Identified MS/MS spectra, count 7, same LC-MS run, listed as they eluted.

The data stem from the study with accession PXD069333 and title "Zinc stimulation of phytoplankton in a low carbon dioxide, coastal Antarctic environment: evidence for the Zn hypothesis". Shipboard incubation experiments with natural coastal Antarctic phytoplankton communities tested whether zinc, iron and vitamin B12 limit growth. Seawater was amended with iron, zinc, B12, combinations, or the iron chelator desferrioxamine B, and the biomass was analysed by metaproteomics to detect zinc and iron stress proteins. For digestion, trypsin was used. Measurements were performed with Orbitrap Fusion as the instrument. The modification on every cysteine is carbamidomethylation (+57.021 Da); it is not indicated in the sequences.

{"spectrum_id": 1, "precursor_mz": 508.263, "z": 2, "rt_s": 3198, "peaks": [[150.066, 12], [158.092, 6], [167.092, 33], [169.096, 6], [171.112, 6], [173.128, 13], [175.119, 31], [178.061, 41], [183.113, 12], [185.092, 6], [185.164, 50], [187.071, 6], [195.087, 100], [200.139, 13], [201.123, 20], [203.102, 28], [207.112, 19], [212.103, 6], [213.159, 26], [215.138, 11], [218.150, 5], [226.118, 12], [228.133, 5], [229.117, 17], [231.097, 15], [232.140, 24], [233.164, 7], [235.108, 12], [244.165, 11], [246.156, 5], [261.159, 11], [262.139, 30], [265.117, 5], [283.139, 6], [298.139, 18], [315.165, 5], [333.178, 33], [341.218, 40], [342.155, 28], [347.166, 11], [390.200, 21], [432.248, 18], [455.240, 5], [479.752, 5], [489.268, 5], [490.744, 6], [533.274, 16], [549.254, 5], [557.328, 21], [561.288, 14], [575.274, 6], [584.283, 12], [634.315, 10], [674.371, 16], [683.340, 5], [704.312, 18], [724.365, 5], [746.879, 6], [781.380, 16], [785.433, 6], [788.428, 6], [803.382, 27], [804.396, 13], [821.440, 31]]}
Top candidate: GHFLEVADK (99%)
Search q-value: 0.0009
Precursor neutral mass: 1014.511 Da
Fragment annotation:
* 167.092 = a2
* 195.087 = b2
* 262.139 = y2
* 315.165 = y3-H2O
* 333.178 = y3
* 342.155 = b3
* 390.200 = internal-FLE
* 432.248 = y4
* 455.240 = b4
* 479.752 = y8²⁺
* 489.268 = internal-FLEV
* 561.288 = y5
* 584.283 = b5
* 674.371 = y6
* 821.440 = y7

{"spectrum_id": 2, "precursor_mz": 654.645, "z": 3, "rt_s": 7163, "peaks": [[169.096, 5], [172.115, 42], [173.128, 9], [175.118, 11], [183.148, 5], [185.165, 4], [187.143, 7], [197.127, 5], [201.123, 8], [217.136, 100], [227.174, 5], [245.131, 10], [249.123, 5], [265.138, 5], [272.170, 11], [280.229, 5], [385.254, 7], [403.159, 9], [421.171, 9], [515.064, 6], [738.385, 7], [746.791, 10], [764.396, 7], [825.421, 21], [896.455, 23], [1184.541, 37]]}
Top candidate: MIGDFTICQASSHELPR (99%)
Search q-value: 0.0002
Precursor neutral mass: 1960.913 Da
Fragment annotation:
* 175.118 = y1
* 217.136 = a2
* 245.131 = b2
* 249.123 = internal-FT
* 272.170 = y2
* 385.254 = y3
* 421.171 = internal-GDFT
* 738.385 = y6
* 825.421 = y7
* 896.455 = y8
* 1184.541 = y10

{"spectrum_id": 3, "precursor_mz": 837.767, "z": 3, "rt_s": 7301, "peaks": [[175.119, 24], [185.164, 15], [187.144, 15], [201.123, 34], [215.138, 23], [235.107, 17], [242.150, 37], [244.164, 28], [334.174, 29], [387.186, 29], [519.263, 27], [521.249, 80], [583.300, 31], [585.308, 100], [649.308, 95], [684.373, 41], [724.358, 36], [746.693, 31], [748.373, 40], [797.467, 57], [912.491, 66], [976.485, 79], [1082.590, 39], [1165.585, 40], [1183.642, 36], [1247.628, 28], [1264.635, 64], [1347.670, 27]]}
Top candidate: IQVEHTVTEQVTGIDLVQAQM[Oxidation]R (90%)
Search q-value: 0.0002
Precursor neutral mass: 2510.279 Da
Fragment annotation:
* 175.119 = y1
* 201.123 = internal-TV
* 242.150 = b2
* 387.186 = internal-TGID
* 519.263 = b9²⁺
* 521.249 = y4
* 583.300 = b10²⁺
* 585.308 = y5-CH4SO
* 649.308 = y5
* 684.373 = y6-CH4SO
* 724.358 = y19³⁺
* 748.373 = y6
* 912.491 = y8-CH4SO
* 976.485 = y8
* 1082.590 = y10-CH4SO
* 1165.585 = b10
* 1183.642 = y11-CH4SO
* 1247.628 = y11
* 1264.635 = b11
* 1347.670 = b12-H2O

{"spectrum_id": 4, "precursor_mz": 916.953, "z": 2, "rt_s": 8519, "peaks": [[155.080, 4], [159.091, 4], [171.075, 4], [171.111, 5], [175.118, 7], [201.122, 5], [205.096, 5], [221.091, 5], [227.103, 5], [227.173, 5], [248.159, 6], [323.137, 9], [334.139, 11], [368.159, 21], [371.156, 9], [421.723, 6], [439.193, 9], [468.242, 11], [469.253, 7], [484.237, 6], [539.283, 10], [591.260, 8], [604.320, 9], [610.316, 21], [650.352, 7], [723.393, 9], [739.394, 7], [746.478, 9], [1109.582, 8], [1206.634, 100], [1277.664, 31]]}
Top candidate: STYGFAPTGDILAAGYTK (90%)
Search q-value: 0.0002
Precursor neutral mass: 1831.891 Da
Fragment annotation:
* 171.075 = b2-H2O
* 205.096 = internal-GF
* 221.091 = internal-YG
* 227.173 = internal-IL
* 248.159 = y2
* 334.139 = b3-H2O
* 368.159 = internal-YGF
* 371.156 = internal-PTGD
* 439.193 = internal-YGFA
* 468.242 = y4
* 484.237 = internal-PTGDI
* 539.283 = y5
* 610.316 = y6
* 723.393 = y7
* 1109.582 = y11
* 1206.634 = y12
* 1277.664 = y13

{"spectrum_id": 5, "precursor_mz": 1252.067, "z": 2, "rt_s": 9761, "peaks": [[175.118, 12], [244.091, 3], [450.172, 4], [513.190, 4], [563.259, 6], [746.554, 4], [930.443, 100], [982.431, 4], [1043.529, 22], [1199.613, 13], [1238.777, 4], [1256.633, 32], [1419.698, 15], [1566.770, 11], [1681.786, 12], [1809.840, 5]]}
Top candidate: EEANSYQDFYGGVIPGNVLCDR (99%)
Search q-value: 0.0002
Precursor neutral mass: 2502.119 Da
Fragment annotation:
* 175.118 = y1
* 244.091 = internal-QD
* 450.172 = y3
* 513.190 = b5-H2O
* 563.259 = y4
* 930.443 = y8
* 1043.529 = y9
* 1199.613 = y11
* 1256.633 = y12
* 1419.698 = y13
* 1566.770 = y14
* 1681.786 = y15
* 1809.840 = y16

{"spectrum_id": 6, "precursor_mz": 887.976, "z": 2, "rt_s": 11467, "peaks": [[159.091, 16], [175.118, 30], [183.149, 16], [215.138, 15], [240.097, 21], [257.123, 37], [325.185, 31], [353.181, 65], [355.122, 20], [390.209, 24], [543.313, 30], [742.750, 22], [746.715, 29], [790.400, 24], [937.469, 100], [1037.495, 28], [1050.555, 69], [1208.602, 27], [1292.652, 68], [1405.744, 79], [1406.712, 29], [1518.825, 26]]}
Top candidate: QQILNQIFGTLEAGSR (99%)
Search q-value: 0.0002
Precursor neutral mass: 1773.937 Da
Fragment annotation:
* 175.118 = y1
* 215.138 = internal-TL
* 240.097 = b2-NH3
* 257.123 = b2
* 353.181 = b3-NH3
* 390.209 = y4
* 790.400 = y8
* 937.469 = y9
* 1050.555 = y10
* 1292.652 = y12
* 1405.744 = y13
* 1518.825 = y14

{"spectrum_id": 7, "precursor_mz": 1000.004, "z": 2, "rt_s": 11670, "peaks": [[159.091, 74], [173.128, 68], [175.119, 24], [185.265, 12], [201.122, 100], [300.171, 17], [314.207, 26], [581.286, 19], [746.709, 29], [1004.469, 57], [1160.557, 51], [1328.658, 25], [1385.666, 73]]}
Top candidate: TVIWNGPAGVFEFDTFAK (90%)
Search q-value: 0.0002
Precursor neutral mass: 1997.993 Da
Fragment annotation:
* 159.091 = immonium W
* 173.128 = a2
* 201.122 = b2
* 300.171 = internal-IW
* 314.207 = b3
* 581.286 = y5
* 1004.469 = y8
* 1160.557 = y10
* 1328.658 = y12
* 1385.666 = y13